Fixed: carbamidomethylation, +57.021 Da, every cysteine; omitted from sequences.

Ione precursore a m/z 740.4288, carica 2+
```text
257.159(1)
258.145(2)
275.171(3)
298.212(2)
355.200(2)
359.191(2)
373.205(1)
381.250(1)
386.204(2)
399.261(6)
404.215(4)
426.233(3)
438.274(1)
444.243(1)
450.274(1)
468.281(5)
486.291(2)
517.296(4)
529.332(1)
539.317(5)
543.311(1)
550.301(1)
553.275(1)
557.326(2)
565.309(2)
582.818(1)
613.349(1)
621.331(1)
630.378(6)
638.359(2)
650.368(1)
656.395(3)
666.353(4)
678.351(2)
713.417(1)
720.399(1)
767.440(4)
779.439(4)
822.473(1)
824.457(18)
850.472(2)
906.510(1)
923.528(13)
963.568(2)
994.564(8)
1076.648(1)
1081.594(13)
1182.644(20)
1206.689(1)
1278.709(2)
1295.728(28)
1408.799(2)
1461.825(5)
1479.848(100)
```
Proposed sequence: AIITSAVGHLLEQK
Est. probability: 0.99
Modified residues: none
Molecular formula: C66H114N18O20
Mass error: -1.8 ppm
Share of listed intensity explained: 88%
Source protein: DNA topoisomerase (Amuc_0898, B2UQJ6)
Taxon: Akkermansia muciniphila
Observed mass: 1478.843 Da
Order taken from the database: Q13-K14
Fragment assignments: 257.159 [y(2)-H2O] | 258.145 [y(2)-NH3] | 275.171 [y(2)] | 298.212 [b(3)] | 359.191 [internal-TSAV] | 373.205 [internal-ITSA] | 381.250 [b(4)-H2O] | 386.204 [y(3)-H2O] | 399.261 [b(4)] | 404.215 [y(3)] | 468.281 [b(5)-H2O] | 486.291 [b(5)] | 517.296 [y(4)] | 529.332 [a(6)] | 539.317 [b(6)-H2O] | 557.326 [b(6)] | 582.818 [y(11)-H2O²⁺] | 613.349 [y(5)-NH3] | 630.378 [y(5)] | 656.395 [b(7)] | 713.417 [b(8)] | 767.440 [y(6)] | 824.457 [y(7)] | 850.472 [b(9)] | 906.510 [y(8)-NH3] | 923.528 [y(8)] | 963.568 [b(10)] | 994.564 [y(9)] | 1076.648 [b(11)] | 1081.594 [y(10)] | 1182.644 [y(11)] | 1278.709 [y(12)-NH3] | 1295.728 [y(12)] | 1408.799 [y(13)] | 1479.848 [precursor]

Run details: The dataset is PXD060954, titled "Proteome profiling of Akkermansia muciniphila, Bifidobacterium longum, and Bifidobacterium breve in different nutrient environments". The sample under study is from Akkermansia muciniphila ATCC BAA-835. The sample: strain: ATCC BAA-835; treatment: monoculture; medium: BHI base medium; material: cell pellet; time: 24 h. Protease used: trypsin. The experiment used timsTOF Pro as its mass spectrometer.